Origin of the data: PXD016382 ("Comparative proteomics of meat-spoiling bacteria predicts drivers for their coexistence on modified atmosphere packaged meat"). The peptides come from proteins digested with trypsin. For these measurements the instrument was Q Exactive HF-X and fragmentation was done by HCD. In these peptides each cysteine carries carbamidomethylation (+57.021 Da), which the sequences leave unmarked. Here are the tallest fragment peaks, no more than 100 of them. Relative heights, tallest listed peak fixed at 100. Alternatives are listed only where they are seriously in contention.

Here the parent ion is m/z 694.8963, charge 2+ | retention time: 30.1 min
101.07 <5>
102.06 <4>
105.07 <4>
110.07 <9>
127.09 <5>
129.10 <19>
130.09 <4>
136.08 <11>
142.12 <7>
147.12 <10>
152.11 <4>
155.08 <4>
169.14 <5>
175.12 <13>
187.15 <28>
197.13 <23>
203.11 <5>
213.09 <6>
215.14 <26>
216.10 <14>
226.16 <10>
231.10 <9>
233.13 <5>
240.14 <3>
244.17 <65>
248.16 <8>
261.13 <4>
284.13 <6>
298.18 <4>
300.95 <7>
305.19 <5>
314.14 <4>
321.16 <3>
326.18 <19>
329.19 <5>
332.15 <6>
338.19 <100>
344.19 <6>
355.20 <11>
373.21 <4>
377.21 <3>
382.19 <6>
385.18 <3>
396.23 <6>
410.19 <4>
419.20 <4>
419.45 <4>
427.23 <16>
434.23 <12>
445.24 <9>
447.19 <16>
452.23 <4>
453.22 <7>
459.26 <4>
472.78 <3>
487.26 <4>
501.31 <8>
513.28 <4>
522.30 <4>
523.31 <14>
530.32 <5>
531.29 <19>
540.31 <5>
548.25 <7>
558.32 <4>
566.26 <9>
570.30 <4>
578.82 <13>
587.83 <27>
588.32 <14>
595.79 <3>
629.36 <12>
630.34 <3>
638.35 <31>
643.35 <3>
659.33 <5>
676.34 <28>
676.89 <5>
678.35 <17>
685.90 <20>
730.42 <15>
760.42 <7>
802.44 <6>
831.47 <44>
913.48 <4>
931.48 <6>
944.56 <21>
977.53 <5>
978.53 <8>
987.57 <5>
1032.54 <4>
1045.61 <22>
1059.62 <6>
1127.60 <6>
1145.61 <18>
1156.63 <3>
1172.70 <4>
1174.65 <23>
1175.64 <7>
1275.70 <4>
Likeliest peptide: LTETLTTQKEPK
Estimated probability: 99%
Elemental formula: C60H105N15O22; Explained intensity: 56%; Cleavages seen: 11 of 11; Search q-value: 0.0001
Ions assigned: y1+ at 147.12 | y2+ at 244.17 | y3+ at 373.21 | y4+ at 501.31 | y6+ at 730.42 | y7+ at 831.47 | y8+ at 944.56 | y8++ at 472.78 | y9+ at 1045.61 | y9++ at 523.31 | y10+ at 1174.65 | y10++ at 587.83 | y11+ at 1275.70 | y11++ at 638.35 | b2+ at 215.14 | b3+ at 344.19 | b4+ at 445.24 | b5+ at 558.32 | b7+ at 760.42 | b10+ at 1145.61 | y1-H2O+ at 129.10 | y1-NH3+ at 130.09 | y2-H2O+ at 226.16 | y3-H2O+ at 355.20 | y10-H2O+ at 1156.63 | y10-H2O++ at 578.82 | y11-H2O++ at 629.36 | b2-H2O+ at 197.13 | b3-H2O+ at 326.18 | b4-H2O+ at 427.23 | b5-H2O+ at 540.31 | b10-H2O+ at 1127.60 | a2+ at 187.15 | a5+ at 530.32 | precursor-H2O++ at 685.90 | int TT at 203.11 | int TE-H2O at 213.09 | int TE at 231.10 | int TET-H2O at 314.14 | int TET at 332.15 | int TTQK at 459.26 | int TQKE at 487.26 | imm. Q at 101.07 | imm. E at 102.06